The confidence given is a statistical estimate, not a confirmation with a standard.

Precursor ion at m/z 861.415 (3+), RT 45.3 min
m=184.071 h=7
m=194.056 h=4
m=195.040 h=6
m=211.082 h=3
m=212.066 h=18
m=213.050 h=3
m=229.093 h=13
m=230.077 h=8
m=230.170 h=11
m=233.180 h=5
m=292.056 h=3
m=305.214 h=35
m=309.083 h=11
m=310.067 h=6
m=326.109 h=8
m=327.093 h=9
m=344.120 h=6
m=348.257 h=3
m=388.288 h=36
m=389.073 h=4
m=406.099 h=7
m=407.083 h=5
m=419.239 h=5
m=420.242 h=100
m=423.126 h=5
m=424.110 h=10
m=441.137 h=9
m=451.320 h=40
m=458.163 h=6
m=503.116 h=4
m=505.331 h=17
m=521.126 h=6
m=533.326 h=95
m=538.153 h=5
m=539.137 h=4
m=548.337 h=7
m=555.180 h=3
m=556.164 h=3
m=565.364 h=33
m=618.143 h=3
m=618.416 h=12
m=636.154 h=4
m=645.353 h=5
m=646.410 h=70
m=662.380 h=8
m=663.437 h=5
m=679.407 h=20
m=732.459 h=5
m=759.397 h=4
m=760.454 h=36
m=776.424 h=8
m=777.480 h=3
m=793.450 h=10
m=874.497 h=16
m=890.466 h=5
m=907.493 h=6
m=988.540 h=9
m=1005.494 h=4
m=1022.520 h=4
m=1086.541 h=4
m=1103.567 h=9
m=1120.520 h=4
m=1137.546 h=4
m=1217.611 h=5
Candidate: [+304.2071]-DIINNNDNNNDDNNNNK[+304.2071] 99%
Mods: a TMTpro tag on the N-terminus and a TMTpro tag on K17
Molecular formula: C90[13C]14H166N30[15N]4O42
Matched intensity: 73%
Cleavages seen: 15 of 16
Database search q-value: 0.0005
Neutral mass: 2581.223 Da
Marked peaks:
y(1): 451.320
y(2): 565.364
y(3): 679.407
y(4): 793.450
y(5): 907.493
y(6): 1022.520
y(7): 1137.546
b(1): 420.242
b(2): 533.326
b(3): 646.410
b(4): 760.454
b(5): 874.497
b(6): 988.540
b(7): 1103.567
b(8): 1217.611
y(2)-17: 548.337
y(3)-17: 662.380
y(4)-17: 776.424
y(5)-17: 890.466
y(6)-17: 1005.494
y(7)-17: 1120.520
b(7)-17: 1086.541
a(2): 505.331
a(3): 618.416
a(4): 732.459
internal NN: 229.093
internal ND: 230.077
internal NND: 344.120
internal NNND: 458.163
cleaved tag: 305.214

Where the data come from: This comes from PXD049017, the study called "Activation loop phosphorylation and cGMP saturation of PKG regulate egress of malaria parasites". Sampled organism(s): Plasmodium falciparum 3D7. Experimental condition: strain: 3D7; material: schizonts; treatment: compound 2 for 2 h then washout for 15 min; extract: phosphopeptides (SMOAC TiO2 and Fe-NTA), high pH reversed-phase fraction; tmt mix: PKG-GFP control, pkg T695A and pkg T695E lines (rapamycin treated), 3 biological x 2 technical replicates; fraction: 4. Proteolysis was carried out with trypsin. Fragment spectra were generated by HCD and measured on Orbitrap Eclipse.